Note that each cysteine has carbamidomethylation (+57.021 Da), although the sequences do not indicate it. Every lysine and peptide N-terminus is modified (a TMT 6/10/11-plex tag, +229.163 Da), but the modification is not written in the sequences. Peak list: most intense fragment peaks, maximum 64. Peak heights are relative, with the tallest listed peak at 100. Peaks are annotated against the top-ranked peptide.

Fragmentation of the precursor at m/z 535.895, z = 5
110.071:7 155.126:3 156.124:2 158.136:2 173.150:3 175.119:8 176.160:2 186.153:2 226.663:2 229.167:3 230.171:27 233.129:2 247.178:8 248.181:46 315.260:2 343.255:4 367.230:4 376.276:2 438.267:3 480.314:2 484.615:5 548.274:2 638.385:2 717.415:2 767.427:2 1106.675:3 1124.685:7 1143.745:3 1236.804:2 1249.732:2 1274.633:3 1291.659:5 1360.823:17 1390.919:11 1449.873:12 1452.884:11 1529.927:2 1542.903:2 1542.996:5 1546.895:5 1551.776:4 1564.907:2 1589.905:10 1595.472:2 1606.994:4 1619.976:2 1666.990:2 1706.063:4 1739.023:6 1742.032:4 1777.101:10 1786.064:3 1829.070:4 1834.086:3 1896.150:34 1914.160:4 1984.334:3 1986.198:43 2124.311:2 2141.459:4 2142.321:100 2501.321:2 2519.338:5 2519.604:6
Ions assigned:
cleaved tag: 230.17
y1: 175.12
b6: 1124.69
imm(H): 110.07
y8: 1291.66
y10: 1551.78
b1: 343.26
b6-H2O: 1106.68
y8-NH3: 1274.63
b2: 480.31
b4: 638.39
b15: 2501.32
b5: 767.43
a1: 315.26
y4: 548.27
Leading candidate: IHTGEKPYPCKECGRR
Probability: 90%
Close rivals: n/a
Matched intensity: 16%; Bonds covered: 8 of 15; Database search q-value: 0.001; Source protein: DNA-binding protein REPIN1 (REPIN1, Q9BWE0); Location: 285-300; Taxon: Homo sapiens; Precursor neutral mass: 2674.439 Da; Residues the ladder does not order: T3-G4, P7-Y8, P9-E12, C13-R15

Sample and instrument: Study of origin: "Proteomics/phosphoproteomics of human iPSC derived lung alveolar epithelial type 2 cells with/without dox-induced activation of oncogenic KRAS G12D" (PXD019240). Species of origin: Homo sapiens. The sample: strain: iPSC line with NKX2-1 GFP and SFTPC tdTomato reporters; material: iPSC-derived alveolar epithelial type 2 cells; genotype: doxycycline-inducible KRAS G12D in AAVS1; extract: whole proteome; tmt mix: doxycycline vs vehicle. The peptides come from proteins digested with trypsin. The mass spectrometer used for acquisition was Q Exactive HF-X. Where isotope peaks gave a fragment's charge, it was converted to its singly charged m/z.